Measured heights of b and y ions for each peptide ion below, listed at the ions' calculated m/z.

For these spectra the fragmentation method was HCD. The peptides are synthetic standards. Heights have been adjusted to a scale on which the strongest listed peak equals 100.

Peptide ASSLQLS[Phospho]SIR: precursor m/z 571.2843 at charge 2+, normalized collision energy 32
[159.076]=35 <b2>;
[175.119]=100 <y1>;
[246.108]=18 <b3>;
[288.203]=49 <y2>;
[359.193]=27 <b4>;
[487.251]=18 <b5>;
[542.233]=40 <y4>;
[655.317]=94 <y5>;
[783.376]=28 <y6>;
[896.460]=22 <y7>;
[983.492]=23 <y8>

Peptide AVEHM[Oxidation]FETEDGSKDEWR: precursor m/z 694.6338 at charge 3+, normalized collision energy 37
[171.113]=42 <b2>;
[175.119]=57 <y1>;
[300.155]=6 <b3>;
[361.198]=96 <y2>;
[367.185]=12 <y5++>;
[410.701]=11 <y6++>;
[437.214]=29 <b4>;
[439.212]=37 <y7++>;
[490.241]=57 <y3>;
[496.725]=20 <y8++>;
[584.250]=15 <b5>;
[605.268]=100 <y4>;
[611.770]=16 <y10++>;
[676.292]=11 <y11++>;
[731.318]=11 <b6>;
[733.363]=34 <y5>;
[749.826]=17 <y12++>;
[820.395]=25 <y6>;
[823.344]=6 <y13++>;
[860.361]=27 <b7>;
[877.416]=70 <y7>;
[992.443]=53 <y8>;
[1121.486]=25 <y9>;
[1205.478]=5 <b10>;
[1222.533]=25 <y10>;
[1351.576]=16 <y11>;
[1498.645]=11 <y12>

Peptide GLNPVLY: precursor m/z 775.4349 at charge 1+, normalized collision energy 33
[171.113]=16 <b2>;
[182.081]=14 <y1>;
[285.156]=100 <b3>;
[295.165]=66 <y2>;
[382.208]=76 <b4>;
[481.277]=39 <b5>;
[491.286]=81 <y4>;
[594.361]=38 <b6>

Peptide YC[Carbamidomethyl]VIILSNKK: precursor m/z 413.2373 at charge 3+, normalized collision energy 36
[147.113]=13 <y1>;
[275.208]=26 <y2>;
[324.101]=100 <b2>;
[389.251]=17 <y3>;
[423.170]=87 <b3>;
[476.283]=68 <y4>;
[536.254]=13 <b4>;
[589.367]=49 <y5>;
[702.451]=23 <y6>;
[815.535]=12 <y7>

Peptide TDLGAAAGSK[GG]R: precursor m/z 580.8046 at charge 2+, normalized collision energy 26
[175.119]=4 <y1>;
[217.082]=23 <b2>;
[330.166]=15 <b3>;
[387.187]=16 <b4>;
[387.714]=3 <y7++>;
[416.225]=8 <y8++>;
[417.257]=5 <y2>;
[458.225]=32 <b5>;
[472.767]=56 <y9++>;
[504.289]=13 <y3>;
[529.262]=26 <b6>;
[530.281]=11 <y10++>;
[561.310]=98 <y4>;
[600.299]=23 <b7>;
[632.347]=98 <y5>;
[657.320]=3 <b8>;
[703.385]=100 <y6>;
[744.352]=2 <b9>;
[774.422]=29 <y7>;
[831.443]=79 <y8>;
[944.527]=13 <y9>

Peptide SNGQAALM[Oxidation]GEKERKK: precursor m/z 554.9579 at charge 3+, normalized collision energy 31
[147.113]=5 <y1>;
[202.082]=31 <b2>;
[259.104]=26 <b3>;
[275.208]=2 <y2>;
[344.727]=1 <y5++>;
[387.162]=2 <b4>;
[431.309]=4 <y3>;
[437.759]=2 <y7++>;
[458.199]=1 <b5>;
[511.277]=8 <y8++>;
[560.352]=2 <y4>;
[567.819]=19 <y9++>;
[603.337]=42 <y10++>;
[638.856]=100 <y11++>;
[688.446]=3 <y5>;
[702.885]=16 <y12++>;
[731.396]=89 <y13++>;
[788.417]=4 <y14++>;
[874.510]=4 <y7>;
[1021.546]=2 <y8>

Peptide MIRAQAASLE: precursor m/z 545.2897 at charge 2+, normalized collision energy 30
[148.060]=56 <y1>;
[245.132]=3 <b2>;
[261.145]=38 <y2>;
[336.187]=9 <b6++>;
[348.177]=5 <y3>;
[371.705]=6 <b7++>;
[401.233]=6 <b3>;
[415.221]=14 <b8++>;
[471.763]=3 <b9++>;
[472.270]=4 <b4>;
[600.329]=14 <b5>;
[671.366]=19 <b6>;
[742.403]=60 <b7>;
[829.435]=100 <b8>;
[845.448]=7 <y8>;
[942.519]=37 <b9>

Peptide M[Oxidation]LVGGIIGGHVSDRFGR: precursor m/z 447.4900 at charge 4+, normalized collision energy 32
[175.119]=7 <y1>;
[232.140]=3 <y2>;
[261.127]=10 <b2>;
[268.159]=4 <y4++>;
[325.170]=5 <y8+++>;
[344.177]=2 <y9+++>;
[360.195]=6 <b3>;
[363.185]=9 <y10+++>;
[369.188]=3 <y6++>;
[379.209]=4 <y3>;
[400.879]=9 <y11+++>;
[418.722]=8 <y7++>;
[474.238]=3 <b5>;
[476.588]=2 <y14+++>;
[487.252]=5 <y8++>;
[515.763]=11 <y9++>;
[535.310]=5 <y4>;
[544.273]=100 <y10++>;
[569.308]=1 <b12++>;
[587.322]=3 <b6>;
[600.815]=49 <y11++>;
[657.357]=3 <y12++>;
[685.868]=7 <y13++>;
[714.379]=24 <y14++>;
[737.369]=1 <y6>;
[763.913]=1 <y15++>

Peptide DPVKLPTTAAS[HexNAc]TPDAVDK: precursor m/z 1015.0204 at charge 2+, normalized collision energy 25
[147.113]=3 <y1>;
[262.140]=7 <y2>;
[312.155]=23 <b3>;
[361.208]=2 <y3>;
[432.245]=10 <y4>;
[440.250]=32 <b4>;
[553.334]=100 <b5>;
[644.325]=12 <y6>;
[745.373]=4 <y7>;
[751.435]=1 <b7>;
[852.483]=2 <b8>;
[859.446]=19 <y15++>;
[908.981]=6 <y16++>;
[923.520]=6 <b9>;
[957.507]=89 <y17++>;
[994.557]=4 <b10>;
[1035.484]=3 <y8>;
[1106.521]=5 <y9>;
[1177.558]=6 <y10>;
[1278.606]=2 <y11>;
[1385.716]=2 <b12>;
[1476.706]=56 <y13>;
[1589.791]=13 <y14>

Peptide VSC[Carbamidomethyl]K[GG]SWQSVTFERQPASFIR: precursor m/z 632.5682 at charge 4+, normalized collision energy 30
[175.119]=5 <y1>;
[187.108]=8 <b2>;
[345.700]=2 <y6++>;
[431.697]=4 <b6++>;
[487.780]=5 <y8++>;
[495.727]=2 <b7++>;
[522.303]=4 <y4>;
[539.243]=3 <b8++>;
[552.301]=7 <y9++>;
[589.276]=3 <b4>;
[625.836]=21 <y10++>;
[676.359]=85 <y11++>;
[690.393]=6 <y6>;
[725.894]=29 <y12++>;
[727.711]=5 <y17+++>;
[769.410]=100 <y13++>;
[781.055]=8 <y18+++>;
[810.066]=8 <y19+++>;
[818.452]=2 <y7>;
[833.439]=27 <y14++>;
[862.388]=4 <b6>;
[926.479]=8 <y15++>;
[969.995]=14 <y16++>;
[990.446]=1 <b7>;
[1077.478]=2 <b8>;
[1091.064]=3 <y17++>